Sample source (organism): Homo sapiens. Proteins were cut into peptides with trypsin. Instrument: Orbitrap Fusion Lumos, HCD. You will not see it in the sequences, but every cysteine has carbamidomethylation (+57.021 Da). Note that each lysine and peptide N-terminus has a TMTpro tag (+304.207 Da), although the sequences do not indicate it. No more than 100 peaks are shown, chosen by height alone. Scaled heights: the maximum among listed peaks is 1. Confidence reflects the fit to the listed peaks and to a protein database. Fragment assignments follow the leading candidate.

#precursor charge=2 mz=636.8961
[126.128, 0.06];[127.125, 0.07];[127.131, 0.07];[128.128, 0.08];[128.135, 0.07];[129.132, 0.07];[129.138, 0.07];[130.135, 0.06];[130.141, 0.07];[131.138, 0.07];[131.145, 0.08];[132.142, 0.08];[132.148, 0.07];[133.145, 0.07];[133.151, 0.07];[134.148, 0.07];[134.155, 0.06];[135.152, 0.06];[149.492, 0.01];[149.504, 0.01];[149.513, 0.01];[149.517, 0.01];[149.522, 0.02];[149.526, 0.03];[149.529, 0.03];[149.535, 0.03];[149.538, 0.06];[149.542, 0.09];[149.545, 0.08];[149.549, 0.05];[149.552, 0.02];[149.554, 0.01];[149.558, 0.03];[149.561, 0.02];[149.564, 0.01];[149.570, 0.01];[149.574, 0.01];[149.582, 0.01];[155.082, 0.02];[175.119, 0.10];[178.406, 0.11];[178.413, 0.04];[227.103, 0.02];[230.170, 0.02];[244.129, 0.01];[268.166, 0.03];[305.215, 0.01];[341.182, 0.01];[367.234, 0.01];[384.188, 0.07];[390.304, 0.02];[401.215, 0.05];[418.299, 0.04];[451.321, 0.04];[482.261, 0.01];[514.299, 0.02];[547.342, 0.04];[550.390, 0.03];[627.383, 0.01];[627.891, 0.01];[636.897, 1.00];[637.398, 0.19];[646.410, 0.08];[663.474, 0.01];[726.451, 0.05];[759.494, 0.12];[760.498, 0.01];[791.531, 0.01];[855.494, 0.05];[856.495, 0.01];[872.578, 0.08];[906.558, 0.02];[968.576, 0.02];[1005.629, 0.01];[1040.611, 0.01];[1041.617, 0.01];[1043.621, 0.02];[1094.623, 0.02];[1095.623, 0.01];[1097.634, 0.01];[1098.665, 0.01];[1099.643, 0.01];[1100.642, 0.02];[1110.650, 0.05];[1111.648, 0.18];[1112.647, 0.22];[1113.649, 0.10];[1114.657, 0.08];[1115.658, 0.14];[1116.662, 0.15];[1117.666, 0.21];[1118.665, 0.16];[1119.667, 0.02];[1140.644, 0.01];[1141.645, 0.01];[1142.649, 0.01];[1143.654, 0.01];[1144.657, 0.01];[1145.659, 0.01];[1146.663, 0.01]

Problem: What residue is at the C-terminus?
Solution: That is arginine (R).

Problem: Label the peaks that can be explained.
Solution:
- reporter, 126.128
- reporter, 127.125
- reporter, 127.131
- reporter, 128.128
- reporter, 128.135
- reporter, 129.132
- reporter, 129.138
- reporter, 130.135
- reporter, 130.141
- reporter, 131.138
- reporter, 131.145
- reporter, 132.142
- reporter, 132.148
- reporter, 133.145
- reporter, 133.151
- reporter, 134.148
- reporter, 134.155
- reporter, 135.152
- y1, 175.119
- tag ion, 305.215
- y3-NH3, 384.188
- a1, 390.304
- y3, 401.215
- b1, 418.299
- y4, 514.299
- b2, 547.342
- y5, 627.383
- precursor-H2O²⁺, 627.891
- precursor²⁺, 636.897
- precursor²⁺ iso1, 637.398
- b3, 646.410
- y6, 726.451
- b4, 759.494
- b4 iso1, 760.498
- y7, 855.494
- y7 iso1, 856.495
- b5, 872.578
- b7, 1098.665

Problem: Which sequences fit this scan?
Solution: LEVIIPER
Conf.: almost certain, 99%
Alternatives: nothing close

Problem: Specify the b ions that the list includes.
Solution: b1, b2, b3, b4, b5 and b7.

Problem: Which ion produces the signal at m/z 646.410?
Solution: m/z 646.410 is b3: the first 3 residues (LEV), charge 1+.

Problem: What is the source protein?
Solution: Ubiquitin-conjugating enzyme E2 T (UBE2T, Q9NPD8), residues 53 to 60.

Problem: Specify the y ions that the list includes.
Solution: y1, y3, y4, y5, y6 and y7.